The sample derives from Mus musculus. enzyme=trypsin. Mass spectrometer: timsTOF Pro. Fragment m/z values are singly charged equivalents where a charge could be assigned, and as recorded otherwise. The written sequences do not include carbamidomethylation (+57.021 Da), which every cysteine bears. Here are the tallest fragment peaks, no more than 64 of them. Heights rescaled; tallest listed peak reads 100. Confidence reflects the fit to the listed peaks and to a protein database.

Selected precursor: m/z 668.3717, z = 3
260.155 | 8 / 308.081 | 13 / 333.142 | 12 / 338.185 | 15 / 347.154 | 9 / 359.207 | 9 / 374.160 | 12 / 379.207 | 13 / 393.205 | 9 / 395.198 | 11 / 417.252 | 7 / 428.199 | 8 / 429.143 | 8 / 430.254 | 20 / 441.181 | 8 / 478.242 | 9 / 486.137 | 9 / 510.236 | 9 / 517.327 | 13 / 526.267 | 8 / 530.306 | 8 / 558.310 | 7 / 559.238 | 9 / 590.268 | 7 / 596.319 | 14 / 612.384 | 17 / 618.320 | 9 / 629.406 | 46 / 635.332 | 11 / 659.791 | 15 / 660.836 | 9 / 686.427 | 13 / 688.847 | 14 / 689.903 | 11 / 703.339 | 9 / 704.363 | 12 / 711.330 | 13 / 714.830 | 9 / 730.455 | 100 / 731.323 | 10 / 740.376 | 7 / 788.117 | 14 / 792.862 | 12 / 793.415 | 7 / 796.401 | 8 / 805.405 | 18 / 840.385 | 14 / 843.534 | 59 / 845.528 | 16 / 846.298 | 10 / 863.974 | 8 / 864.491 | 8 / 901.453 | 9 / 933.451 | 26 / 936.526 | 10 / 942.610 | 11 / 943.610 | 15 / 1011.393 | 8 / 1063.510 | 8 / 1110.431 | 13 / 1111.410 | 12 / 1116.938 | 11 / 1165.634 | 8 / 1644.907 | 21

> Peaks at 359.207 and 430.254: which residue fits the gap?
The spacing comes out at 71.047. That corresponds to alanine (A), residue mass 71.037.

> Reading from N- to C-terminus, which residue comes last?
Arginine, written R.

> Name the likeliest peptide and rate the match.
MKVACITEQVLTLVNKR, 99%

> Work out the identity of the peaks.
- b3, 359.207
- y3, 417.252
- b4, 430.254
- b5, 590.268
- y5-17, 612.384
- y5, 629.406
- y6, 730.455
- y7, 843.534
- y15-17^2, 863.974
- b8, 933.451
- y16^2, 936.526
- y8, 942.610
- y14, 1644.907